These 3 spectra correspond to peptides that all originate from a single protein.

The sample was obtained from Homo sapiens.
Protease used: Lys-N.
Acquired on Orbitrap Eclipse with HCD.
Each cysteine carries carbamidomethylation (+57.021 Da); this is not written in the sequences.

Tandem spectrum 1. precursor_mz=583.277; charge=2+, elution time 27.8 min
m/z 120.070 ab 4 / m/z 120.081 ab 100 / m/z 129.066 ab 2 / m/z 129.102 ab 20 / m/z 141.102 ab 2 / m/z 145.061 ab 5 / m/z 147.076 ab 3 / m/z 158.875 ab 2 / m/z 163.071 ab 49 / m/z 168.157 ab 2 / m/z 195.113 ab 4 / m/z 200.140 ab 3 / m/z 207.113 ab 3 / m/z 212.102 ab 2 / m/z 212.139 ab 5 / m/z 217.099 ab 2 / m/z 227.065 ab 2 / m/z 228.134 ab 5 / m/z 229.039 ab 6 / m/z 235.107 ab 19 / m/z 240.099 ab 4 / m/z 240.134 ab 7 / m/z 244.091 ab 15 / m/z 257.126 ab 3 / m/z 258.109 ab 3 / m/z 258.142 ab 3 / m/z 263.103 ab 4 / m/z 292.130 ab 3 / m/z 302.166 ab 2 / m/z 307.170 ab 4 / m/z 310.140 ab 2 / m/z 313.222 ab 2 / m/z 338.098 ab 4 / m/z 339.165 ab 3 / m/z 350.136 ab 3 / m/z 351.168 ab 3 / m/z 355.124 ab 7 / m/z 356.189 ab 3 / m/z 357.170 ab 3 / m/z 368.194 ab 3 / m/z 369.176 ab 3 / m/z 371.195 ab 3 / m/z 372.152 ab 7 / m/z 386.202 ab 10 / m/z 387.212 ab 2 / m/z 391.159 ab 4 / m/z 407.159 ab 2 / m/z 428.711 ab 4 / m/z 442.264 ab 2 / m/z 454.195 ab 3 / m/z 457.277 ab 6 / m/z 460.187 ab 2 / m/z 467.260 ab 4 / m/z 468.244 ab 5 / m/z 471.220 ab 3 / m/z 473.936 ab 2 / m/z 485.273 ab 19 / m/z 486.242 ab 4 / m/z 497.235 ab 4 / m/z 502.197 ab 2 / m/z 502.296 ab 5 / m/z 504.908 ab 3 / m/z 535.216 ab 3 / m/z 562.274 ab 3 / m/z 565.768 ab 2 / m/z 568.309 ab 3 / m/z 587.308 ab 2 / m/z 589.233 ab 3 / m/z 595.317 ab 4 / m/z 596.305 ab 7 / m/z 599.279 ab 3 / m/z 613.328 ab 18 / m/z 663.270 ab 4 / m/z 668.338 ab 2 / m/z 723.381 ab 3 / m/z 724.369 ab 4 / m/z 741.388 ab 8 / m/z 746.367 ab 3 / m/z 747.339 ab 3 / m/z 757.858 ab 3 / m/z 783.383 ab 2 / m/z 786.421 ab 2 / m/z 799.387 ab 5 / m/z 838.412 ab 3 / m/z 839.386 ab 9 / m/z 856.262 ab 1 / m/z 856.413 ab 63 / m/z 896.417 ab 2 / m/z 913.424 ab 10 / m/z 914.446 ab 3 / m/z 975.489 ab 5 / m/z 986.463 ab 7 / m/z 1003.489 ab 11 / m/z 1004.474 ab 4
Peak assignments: 163.071 (y2+ +SG); 310.140 (y3+ +F); 258.142 (b2+ +KE); 386.202 (b3+ +Q); 485.273 (b4+ +V); 613.328 (b5+ +Q); 307.170 (b5++); 741.388 (b6+ +Q); 371.195 (b6++); 856.413 (b7+ +D); 428.711 (b7++); 1003.489 (b8+ +F); 145.061 (y2-H2O+); 292.130 (y3-H2O+); 407.159 (y4-H2O+); 535.216 (y5-H2O+); 663.270 (y6-H2O+); 240.134 (b2-H2O+); 368.194 (b3-H2O+); 369.176 (b3-NH3+); 467.260 (b4-H2O+); 468.244 (b4-NH3+); 595.317 (b5-H2O+); 596.305 (b5-NH3+); 723.381 (b6-H2O+); 724.369 (b6-NH3+); 838.412 (b7-H2O+); 839.386 (b7-NH3+); 986.463 (b8-NH3+); 457.277 (a4+); 975.489 (a8+); 200.140 (internal-QV-CO); 207.113 (internal-FS-CO); 228.134 (internal-QV); 235.107 (internal-FS); 240.099 (internal-EQ-H2O); 244.091 (internal-QD); 257.126 (internal-QQ); 258.109 (internal-EQ); 263.103 (internal-DF); 350.136 (internal-DFS); 356.189 (internal-QVQ); 372.152 (internal-QQD); 391.159 (internal-QDF); 471.220 (internal-VQQD); 120.081 (imm F)
Likeliest peptide: KEQVQQDFSG
Reliability: confident

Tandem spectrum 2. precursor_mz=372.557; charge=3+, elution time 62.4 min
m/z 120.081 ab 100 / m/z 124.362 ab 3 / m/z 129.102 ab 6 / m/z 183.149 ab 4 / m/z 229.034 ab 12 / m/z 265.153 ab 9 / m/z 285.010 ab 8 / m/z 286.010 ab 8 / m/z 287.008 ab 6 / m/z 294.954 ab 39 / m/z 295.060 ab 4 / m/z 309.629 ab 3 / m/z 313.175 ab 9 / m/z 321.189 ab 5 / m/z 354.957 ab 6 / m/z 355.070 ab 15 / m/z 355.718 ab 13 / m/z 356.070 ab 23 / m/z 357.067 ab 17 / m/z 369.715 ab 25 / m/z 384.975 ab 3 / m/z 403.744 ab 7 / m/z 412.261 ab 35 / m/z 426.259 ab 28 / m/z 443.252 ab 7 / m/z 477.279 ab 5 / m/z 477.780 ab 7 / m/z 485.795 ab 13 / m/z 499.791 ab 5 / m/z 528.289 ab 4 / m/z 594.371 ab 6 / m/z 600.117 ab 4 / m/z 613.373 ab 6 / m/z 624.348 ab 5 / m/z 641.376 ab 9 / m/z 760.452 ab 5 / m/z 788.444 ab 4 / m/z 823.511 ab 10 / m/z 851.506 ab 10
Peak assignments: 265.153 (y2+ +FV); 528.289 (b4+); 641.376 (b5+ +L); 321.189 (b5++); 369.715 (b6++ +P); 851.506 (b7+ +L); 426.259 (b7++); 499.791 (b8++ +F); 624.348 (b5-NH3+); 613.373 (a5+); 823.511 (a7+); 120.081 (imm F)
Likeliest peptide: KENRLPLFV
Reliability: confident

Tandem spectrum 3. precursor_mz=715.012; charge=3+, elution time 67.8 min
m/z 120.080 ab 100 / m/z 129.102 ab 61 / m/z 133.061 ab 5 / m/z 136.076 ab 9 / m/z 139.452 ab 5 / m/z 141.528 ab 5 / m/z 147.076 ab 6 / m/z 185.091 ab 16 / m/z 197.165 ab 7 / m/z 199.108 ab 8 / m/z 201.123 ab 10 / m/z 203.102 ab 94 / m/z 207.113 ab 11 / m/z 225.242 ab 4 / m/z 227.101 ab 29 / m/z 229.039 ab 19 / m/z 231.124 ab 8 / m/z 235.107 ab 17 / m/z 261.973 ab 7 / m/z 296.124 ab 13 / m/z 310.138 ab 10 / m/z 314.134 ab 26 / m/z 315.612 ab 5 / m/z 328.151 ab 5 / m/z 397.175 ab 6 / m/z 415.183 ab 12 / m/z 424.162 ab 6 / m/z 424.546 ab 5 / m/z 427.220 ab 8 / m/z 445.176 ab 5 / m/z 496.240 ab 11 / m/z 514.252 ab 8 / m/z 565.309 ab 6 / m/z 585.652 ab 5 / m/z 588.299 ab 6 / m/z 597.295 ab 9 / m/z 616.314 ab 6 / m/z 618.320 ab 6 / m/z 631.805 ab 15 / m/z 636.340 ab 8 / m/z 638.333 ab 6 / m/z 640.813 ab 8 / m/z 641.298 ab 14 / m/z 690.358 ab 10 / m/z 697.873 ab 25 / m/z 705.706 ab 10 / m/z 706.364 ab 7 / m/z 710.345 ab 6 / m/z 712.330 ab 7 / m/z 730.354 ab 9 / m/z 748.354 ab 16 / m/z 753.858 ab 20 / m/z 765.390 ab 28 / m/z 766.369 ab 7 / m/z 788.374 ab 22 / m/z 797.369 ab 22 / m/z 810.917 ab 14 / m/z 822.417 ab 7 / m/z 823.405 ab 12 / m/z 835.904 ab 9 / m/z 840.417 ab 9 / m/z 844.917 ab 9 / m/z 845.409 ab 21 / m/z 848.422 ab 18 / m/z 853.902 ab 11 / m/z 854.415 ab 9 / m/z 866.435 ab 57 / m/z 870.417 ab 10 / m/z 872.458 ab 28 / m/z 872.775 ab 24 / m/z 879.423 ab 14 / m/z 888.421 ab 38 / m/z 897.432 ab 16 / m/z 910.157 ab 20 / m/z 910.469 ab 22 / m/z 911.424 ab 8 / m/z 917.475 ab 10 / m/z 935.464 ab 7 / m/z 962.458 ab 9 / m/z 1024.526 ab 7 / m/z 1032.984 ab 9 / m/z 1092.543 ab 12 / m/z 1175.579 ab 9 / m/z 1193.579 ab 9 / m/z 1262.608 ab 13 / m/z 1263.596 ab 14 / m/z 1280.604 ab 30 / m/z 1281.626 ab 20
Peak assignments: 203.102 (y2+ +SP); 766.369 (y7+); 565.309 (b5+); 636.340 (b6+ +A); 765.390 (b7+ +E); 866.435 (b8+ +T); 1092.543 (b10+ +PE); 1193.579 (b11+ +T); 597.295 (b11++); 1280.604 (b12+ +S); 640.813 (b12++); 753.858 (b14++ +PE); 797.369 (b15++ +S); 853.902 (b16++ +L); 897.432 (b17++ +S); 185.091 (y2-H2O+); 845.409 (y8-H2O+); 748.354 (b7-NH3+); 848.422 (b8-H2O+); 1175.579 (b11-H2O+); 588.299 (b11-H2O++); 1262.608 (b12-H2O+); 1263.596 (b12-NH3+); 631.805 (b12-H2O++); 788.374 (b15-H2O++); 844.917 (b16-H2O++); 888.421 (b17-H2O++); 962.458 (b18-NH3++); 199.108 (internal-TP); 201.123 (internal-SL); 207.113 (internal-SF-CO); 227.101 (internal-PE); 235.107 (internal-SF); 296.124 (internal-SPE-H2O); 310.138 (internal-ETP-H2O); 314.134 (internal-SPE); 328.151 (internal-ETP); 415.183 (internal-PETS); 427.220 (internal-PESL); 514.252 (internal-PESLS); 120.080 (imm F)
Likeliest peptide: KHEGLAETPETSPESLSFSP
Reliability: confident

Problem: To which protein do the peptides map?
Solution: Ankyrin-2 (ANK2, Q01484).